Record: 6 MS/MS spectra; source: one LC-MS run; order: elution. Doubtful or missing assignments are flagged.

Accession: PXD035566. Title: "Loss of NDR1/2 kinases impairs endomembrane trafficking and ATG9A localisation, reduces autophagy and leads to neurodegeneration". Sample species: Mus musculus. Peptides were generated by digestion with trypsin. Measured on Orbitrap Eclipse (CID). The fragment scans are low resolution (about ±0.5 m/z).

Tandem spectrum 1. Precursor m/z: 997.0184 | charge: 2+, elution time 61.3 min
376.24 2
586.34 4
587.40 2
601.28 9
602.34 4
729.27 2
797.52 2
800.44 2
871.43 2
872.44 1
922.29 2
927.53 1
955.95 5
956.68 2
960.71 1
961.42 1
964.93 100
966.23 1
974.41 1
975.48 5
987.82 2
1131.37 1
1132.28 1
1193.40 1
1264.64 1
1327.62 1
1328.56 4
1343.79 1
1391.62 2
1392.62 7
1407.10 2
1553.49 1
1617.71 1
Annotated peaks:
| m/z | ion |
|---|---|
| 376.24 | y1 |
| 586.34 | y3 |
| 1391.62 | y11 |
| 601.28 | b3 |
| 800.44 | b6 |
| 871.43 | b7 |
| 956.68 | y6-H2O |
| 587.40 | y3 isotope |
| 602.34 | b3 isotope |
| 872.44 | b7 isotope |
First choice: [TMT6plex]-QQDGAAAM[Oxidation]EMQPLK[TMT6plex] at M+1 - tentative, 60%; [TMT6plex]-QQDGAAAMEM[Oxidation]QPLK[TMT6plex] at M+1 - doubtful, 25%
The fragments leave the site open.

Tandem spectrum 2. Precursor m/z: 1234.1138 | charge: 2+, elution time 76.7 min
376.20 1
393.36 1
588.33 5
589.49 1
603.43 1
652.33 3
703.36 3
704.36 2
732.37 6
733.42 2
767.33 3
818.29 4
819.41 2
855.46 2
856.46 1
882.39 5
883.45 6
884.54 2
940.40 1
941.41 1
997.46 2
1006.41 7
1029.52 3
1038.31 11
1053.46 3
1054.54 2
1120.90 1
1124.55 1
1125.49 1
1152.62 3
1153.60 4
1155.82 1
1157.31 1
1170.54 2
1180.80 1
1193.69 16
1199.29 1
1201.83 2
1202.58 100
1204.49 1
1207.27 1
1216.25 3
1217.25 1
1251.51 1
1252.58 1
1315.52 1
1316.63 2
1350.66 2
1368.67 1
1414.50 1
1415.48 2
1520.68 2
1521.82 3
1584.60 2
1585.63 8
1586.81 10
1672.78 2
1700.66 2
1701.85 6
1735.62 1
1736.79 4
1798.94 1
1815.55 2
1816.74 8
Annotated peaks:
| m/z | ion |
|---|---|
| 376.20 | y1 |
| 652.33 | y3 |
| 767.33 | y4 |
| 882.39 | y5 |
| 1038.31 | y15++ |
| 732.37 | b4 |
| 1152.62 | b8 |
| 1672.78 | a12 |
| 733.42 | b4 isotope |
First choice: [TMT6plex]-YPIEHGIITNW[Dioxidation]DDM[Oxidation]EK[TMT6plex] - tentative, 40%

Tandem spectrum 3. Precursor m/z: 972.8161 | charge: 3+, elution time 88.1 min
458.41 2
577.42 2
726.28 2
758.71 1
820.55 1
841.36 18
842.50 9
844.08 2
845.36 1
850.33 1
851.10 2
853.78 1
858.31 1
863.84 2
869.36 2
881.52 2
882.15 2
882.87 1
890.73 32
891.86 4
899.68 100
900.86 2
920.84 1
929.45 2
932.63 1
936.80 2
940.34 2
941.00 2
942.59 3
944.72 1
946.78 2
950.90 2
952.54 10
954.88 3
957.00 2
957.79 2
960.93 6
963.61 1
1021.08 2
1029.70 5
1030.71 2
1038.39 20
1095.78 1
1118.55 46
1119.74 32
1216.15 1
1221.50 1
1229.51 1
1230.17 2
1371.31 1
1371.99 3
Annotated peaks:
| m/z | ion |
|---|---|
| 1118.55 | y10 |
| 1038.39 | y18++ |
| 726.28 | b4 |
| 841.36 | b5 |
| 899.68 | b13++ |
| 890.73 | b13-H2O++ or b13-NH3++ |
| 842.50 | b5 isotope |
| 1119.74 | y10 isotope |
First choice: [TMT6plex]-GYFEDRRPSANC[Carbamidomethyl]DPYAVTEAIVR at M+1 - fairly confident, 90%
Bond coverage: 3 of 22

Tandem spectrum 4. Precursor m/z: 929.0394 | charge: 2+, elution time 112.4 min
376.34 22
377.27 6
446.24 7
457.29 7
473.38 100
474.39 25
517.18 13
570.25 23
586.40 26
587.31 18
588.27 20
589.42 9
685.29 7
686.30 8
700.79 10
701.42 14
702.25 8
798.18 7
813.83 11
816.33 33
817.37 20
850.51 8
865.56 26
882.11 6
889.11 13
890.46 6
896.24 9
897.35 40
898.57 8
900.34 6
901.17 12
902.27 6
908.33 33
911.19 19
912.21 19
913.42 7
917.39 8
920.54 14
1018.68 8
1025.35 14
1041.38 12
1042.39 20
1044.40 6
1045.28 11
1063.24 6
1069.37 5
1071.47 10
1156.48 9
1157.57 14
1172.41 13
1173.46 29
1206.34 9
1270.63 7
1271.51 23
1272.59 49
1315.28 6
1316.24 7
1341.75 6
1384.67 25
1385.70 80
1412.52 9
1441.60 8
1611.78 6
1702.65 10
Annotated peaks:
| m/z | ion |
|---|---|
| 376.34 | y1 |
| 473.38 | y2 |
| 586.40 | y3 |
| 685.29 | y4 |
| 1041.38 | y7 |
| 1156.48 | y8 |
| 446.24 | b2 |
| 517.18 | b3 |
| 588.27 | b4 |
| 701.42 | b5 |
| 816.33 | b6 |
| 1044.40 | b8 |
| 1172.41 | b9 |
| 1271.51 | b10 |
| 1384.67 | b11 |
| 570.25 | b4-H2O |
| 798.18 | b6-H2O |
| 377.27 | y1 isotope |
| 474.39 | y2 isotope |
| 589.42 | b4 isotope |
| 702.25 | b5 isotope |
| 817.37 | b6 isotope |
First choice: [TMT6plex]-SEAALDDLQVLPK[TMT6plex] - confident, 99%
Bond coverage: 10 of 12

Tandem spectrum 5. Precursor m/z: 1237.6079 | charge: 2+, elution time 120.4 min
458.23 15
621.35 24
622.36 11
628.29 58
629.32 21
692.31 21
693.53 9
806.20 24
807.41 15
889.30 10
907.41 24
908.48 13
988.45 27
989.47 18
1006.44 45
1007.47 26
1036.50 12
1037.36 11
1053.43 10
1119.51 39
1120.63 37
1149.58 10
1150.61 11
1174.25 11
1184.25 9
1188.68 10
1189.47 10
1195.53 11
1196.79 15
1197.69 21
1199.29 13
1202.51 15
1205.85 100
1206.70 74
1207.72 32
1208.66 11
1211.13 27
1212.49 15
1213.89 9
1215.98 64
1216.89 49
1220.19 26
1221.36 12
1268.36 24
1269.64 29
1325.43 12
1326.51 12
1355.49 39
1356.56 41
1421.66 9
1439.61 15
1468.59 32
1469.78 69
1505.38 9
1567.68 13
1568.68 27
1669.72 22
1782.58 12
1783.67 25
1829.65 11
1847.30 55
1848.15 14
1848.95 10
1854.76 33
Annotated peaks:
| m/z | ion |
|---|---|
| 628.29 | y6 |
| 1197.69 | y11 |
| 1782.58 | y17 |
| 458.23 | b2 |
| 621.35 | b3 |
| 692.31 | b4 |
| 1202.51 | b9-H2O |
| 622.36 | b3 isotope |
| 629.32 | y6 isotope |
First choice: [TMT6plex]-DLYAN[Deamidated]NVLSGGTTM[Oxidation]YPGIADR - doubtful, 30%; [TMT6plex]-DLYANN[Deamidated]VLSGGTTM[Oxidation]YPGIADR - doubtful, 10%
The fragments leave the site open.

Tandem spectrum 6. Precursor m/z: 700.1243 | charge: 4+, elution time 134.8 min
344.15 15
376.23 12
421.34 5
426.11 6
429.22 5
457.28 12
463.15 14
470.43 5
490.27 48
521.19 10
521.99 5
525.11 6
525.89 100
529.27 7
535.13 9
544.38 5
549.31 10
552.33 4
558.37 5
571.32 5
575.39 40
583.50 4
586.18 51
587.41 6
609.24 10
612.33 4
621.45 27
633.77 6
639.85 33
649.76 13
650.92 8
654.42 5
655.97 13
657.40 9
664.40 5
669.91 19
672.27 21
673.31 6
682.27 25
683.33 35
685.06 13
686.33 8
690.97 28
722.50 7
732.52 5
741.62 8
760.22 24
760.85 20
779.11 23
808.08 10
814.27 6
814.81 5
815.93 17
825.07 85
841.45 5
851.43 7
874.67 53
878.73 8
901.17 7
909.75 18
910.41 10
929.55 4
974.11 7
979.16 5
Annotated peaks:
| m/z | ion |
|---|---|
| 376.23 | y1 |
| 841.45 | y5 |
| 586.18 | y8++ |
| 621.45 | y9++ |
| 760.85 | y11++ |
| 825.07 | y12++ |
| 874.67 | y13++ |
| 910.41 | y14++ |
| 974.11 | y15++ |
| 609.24 | b3 |
| 722.50 | b4 |
| 851.43 | b5 |
| 490.27 | b6++ |
| 525.89 | b7++ |
| 575.39 | b8++ |
| 639.85 | b9++ |
| 779.11 | b11++ |
| 929.55 | b14++ |
| 979.16 | b15++ |
| 741.62 | b17+++ |
| 558.37 | y3-H2O |
| 463.15 | y2 or y10-H2O+++ |
First choice: [TMT6plex]-HQ[Deamidated]ILEQAVEDYAETVHQLSK[TMT6plex] - fairly confident, 95%
Bond coverage: 13 of 19